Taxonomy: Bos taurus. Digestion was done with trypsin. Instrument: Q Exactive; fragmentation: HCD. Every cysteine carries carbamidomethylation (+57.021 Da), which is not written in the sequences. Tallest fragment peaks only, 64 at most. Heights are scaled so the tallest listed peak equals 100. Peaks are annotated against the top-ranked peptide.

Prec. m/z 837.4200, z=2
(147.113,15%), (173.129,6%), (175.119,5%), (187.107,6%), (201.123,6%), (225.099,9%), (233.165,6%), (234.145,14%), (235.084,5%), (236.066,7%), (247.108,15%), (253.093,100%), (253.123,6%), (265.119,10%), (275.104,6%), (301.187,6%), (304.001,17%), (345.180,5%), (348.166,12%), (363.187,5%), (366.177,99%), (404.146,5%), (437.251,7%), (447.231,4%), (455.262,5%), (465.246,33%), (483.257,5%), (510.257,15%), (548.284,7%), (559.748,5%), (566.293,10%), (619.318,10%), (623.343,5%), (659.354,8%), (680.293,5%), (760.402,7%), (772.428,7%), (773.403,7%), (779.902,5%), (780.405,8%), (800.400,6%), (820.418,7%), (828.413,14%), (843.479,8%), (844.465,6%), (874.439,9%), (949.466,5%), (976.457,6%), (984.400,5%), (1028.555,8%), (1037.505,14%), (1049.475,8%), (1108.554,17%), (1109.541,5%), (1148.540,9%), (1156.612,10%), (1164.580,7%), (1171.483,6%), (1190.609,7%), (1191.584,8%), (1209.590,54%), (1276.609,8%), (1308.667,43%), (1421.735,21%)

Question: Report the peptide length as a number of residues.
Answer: It contains 14 residues.

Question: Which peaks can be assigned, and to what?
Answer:
y1 +K 147.113
y2 +S 234.145
y3 +E 363.187
y4 +F 510.257
y5 +L 623.343
y6 +H 760.402
y7 +N 874.439
y8 +Y 1037.505
y9 +A 1108.554
y10 +T 1209.590
y11 +V 1308.667
y12 +L 1421.735
y13++ +H 779.902
b2 +DH 253.093
b3 +L 366.177
b4 +V 465.246
b5 +T 566.293
b7 +AY 800.400
b10 +NHL 1164.580
y3-H2O 345.180
y10-H2O 1191.584
b2-H2O 235.084
b3-H2O 348.166
b4-H2O 447.231
b5-H2O 548.284
b6-H2O 619.318
a2 225.099
a4 437.251
p-H2O++ 828.413
VT-CO internal 173.129
VT internal 201.123
y13++ iso1 780.405

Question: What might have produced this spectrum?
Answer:
#1 DHLVTAYNHLFESK: 0.99

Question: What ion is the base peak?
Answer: Peak m/z 253.093 -> b2: the first 2 residues (DH), charge 1+.